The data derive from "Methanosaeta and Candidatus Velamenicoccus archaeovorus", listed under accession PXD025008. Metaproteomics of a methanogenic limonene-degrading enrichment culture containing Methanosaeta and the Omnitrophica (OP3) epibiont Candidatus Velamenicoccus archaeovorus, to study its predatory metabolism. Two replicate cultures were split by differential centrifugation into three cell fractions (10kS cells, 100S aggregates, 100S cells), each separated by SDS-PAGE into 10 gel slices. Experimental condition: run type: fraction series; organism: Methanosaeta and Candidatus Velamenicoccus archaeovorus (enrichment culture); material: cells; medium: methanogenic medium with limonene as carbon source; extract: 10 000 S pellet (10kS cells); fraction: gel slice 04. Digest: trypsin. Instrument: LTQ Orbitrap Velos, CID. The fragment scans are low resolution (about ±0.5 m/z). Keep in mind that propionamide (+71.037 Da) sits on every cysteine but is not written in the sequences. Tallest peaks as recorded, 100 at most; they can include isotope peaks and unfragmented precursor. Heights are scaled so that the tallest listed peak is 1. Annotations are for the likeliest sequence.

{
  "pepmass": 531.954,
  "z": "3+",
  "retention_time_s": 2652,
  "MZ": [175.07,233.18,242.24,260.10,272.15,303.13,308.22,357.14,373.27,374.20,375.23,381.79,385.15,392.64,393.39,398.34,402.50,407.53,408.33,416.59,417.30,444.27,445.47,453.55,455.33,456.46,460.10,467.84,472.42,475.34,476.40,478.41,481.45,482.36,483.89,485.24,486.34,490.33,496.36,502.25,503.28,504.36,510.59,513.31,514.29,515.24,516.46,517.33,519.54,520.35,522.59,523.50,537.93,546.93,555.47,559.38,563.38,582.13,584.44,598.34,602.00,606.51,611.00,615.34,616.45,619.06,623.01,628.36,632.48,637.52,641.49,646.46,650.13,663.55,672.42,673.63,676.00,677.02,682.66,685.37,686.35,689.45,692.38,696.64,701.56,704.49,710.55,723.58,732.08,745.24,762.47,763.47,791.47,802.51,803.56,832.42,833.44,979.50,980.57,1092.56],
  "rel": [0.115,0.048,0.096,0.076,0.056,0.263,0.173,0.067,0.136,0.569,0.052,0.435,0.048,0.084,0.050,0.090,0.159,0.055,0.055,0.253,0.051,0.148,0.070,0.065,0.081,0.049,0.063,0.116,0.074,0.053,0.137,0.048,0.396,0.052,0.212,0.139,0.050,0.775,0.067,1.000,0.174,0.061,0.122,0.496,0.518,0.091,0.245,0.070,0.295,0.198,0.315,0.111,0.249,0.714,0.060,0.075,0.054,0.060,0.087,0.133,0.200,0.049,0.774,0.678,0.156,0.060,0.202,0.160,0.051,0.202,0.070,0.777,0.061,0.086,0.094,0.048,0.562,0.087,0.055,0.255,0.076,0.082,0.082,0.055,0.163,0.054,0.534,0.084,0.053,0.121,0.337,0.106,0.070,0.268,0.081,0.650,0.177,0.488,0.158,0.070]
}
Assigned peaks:
175.07	y1 +R
303.13	y2 +Q
374.20	y3 +A
502.25	y4 +Q
615.34	y5 +L
308.22	y5^2+
762.47	y6 +F
381.79	y6^2+
455.33	y7^2+ +F
483.89	y8^2+ +G
398.34	b3 +RLQ
628.36	b5 +TE
685.37	b6 +G
832.42	b7 +F
416.59	b7^2+
979.50	b8 +F
490.33	b8^2+
1092.56	b9 +L
546.93	b9^2+
611.00	b10^2+ +Q
646.46	b11^2+ +A
710.55	b12^2+ +Q
357.14	y3-NH3
485.24	y4-NH3
598.34	y5-NH3
537.93	b9-H2O^2+
602.00	b10-H2O^2+
637.52	b11-H2O^2+
701.56	b12-H2O^2+
242.24	a2
375.23	y3 M+1
486.34	y4-NH3 M+1
503.28	y4 M+1
616.45	y5 M+1
686.35	b6 M+1
763.47	y6 M+1
833.44	b7 M+1
980.57	b8 M+1
Matches:
1. RLQTEGFFLQAQR - 99%
PTMs: none
Measured neutral mass: 1592.840 Da
Residues the ladder does not order: R1-Q3, T4-E5